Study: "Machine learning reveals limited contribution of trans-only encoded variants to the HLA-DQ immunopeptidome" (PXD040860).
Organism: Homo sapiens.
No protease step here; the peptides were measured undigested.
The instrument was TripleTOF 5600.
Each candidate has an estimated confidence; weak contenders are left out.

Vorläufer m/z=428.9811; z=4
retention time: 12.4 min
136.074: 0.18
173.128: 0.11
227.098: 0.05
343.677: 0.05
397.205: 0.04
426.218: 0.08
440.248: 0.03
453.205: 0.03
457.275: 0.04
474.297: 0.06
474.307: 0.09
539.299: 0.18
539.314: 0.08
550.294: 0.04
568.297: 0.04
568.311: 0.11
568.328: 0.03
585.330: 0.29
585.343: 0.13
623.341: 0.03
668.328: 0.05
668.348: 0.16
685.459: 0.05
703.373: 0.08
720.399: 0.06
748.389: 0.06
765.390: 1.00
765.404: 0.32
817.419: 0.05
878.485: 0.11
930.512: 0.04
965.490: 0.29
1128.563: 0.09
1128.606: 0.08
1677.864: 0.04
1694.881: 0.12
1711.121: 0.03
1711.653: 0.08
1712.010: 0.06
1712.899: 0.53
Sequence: KTLNQYSIPEINHR (firm)
Elemental formula: C75H121N23O23; Theoretical neutral mass: 1711.9006 Da; Precursor error: -3.1 ppm; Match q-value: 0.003; Neutral mass: 1711.895 Da; Residues the ladder does not order: K1-N4, N12-R14
Ion assignments: 1712.90: parent, 765.40: y6, 585.33: b5, 136.07: imm. Y, 539.30: y4, 668.35: y5, 568.31: b5-NH3, 878.49: y7, 1128.56: y9, 426.22: y3, 720.40: a6, 748.39: b6, 817.42: b7-H2O, 457.28: b4, 930.51: b8-H2O, 440.25: b4-NH3